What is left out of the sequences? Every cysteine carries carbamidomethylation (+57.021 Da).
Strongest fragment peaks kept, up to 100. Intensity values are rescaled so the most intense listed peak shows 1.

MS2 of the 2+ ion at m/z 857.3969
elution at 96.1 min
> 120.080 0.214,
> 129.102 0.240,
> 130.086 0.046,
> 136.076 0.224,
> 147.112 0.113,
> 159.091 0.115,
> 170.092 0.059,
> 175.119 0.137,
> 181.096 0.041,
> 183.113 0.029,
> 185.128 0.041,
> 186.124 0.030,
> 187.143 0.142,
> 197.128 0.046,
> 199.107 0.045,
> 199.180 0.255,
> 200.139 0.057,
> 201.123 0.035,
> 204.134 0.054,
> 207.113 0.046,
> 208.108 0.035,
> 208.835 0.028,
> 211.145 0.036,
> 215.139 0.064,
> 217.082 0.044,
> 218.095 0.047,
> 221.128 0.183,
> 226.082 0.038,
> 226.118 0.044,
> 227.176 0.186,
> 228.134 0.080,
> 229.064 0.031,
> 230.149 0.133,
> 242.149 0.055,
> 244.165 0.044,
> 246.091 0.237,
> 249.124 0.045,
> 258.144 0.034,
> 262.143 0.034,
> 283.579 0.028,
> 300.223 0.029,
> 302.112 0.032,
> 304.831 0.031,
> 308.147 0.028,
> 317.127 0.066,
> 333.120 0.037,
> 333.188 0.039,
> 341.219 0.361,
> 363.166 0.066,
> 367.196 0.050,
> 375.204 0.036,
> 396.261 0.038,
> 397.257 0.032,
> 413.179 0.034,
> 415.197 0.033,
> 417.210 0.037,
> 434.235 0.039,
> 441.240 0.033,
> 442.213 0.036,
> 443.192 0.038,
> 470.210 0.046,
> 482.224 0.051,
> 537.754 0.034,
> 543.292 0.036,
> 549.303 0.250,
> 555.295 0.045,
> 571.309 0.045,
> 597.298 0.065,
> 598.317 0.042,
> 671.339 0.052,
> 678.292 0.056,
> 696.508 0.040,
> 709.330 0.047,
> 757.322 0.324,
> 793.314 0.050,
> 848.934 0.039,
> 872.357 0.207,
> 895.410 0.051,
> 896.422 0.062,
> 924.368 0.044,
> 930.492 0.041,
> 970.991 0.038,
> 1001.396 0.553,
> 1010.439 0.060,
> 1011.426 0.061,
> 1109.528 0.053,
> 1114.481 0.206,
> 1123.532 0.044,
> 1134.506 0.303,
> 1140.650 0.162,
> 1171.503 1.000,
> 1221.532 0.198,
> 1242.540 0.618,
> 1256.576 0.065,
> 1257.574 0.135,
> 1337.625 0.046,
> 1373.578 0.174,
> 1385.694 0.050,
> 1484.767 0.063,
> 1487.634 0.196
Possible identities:
#1 LLNMAGIEDCYTSAR [high]
Elemental formula: C71H116N20O25S2; Theoretical neutral mass: 1712.7862 Da; Backbone bonds with an ion: 12 of 14; Organism: Mytilus edulis
Peak identities: 175.119 y1, 333.188 y3, 434.235 y4, 597.298 y5, 757.322 y6, 872.357 y7, 1001.396 y8, 1114.481 y9, 1171.503 y10, 1242.540 y11, 1373.578 y12, 1487.634 y13, 227.176 b2, 341.219 b3, 543.292 b5, 417.210 y4-NH3, 678.292 y12-H2O++, 199.180 a2, 200.139 internal LN-CO, 218.095 internal NM-CO, 228.134 internal LN, 242.149 internal AGI, 246.091 internal NM, 317.127 internal NMA, 136.076 immonium Y

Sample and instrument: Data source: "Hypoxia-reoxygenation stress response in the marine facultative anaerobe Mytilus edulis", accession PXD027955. Source species: Mytilus edulis. Conditions of this sample: material: digestive gland mitochondria; extract: phosphoprotein enrichment; treatment: hypoxia-reoxygenation (10 min anoxia, 15 min reoxygenation). Digestion of the proteins employed trypsin. Mass spectrometer used: Q Exactive.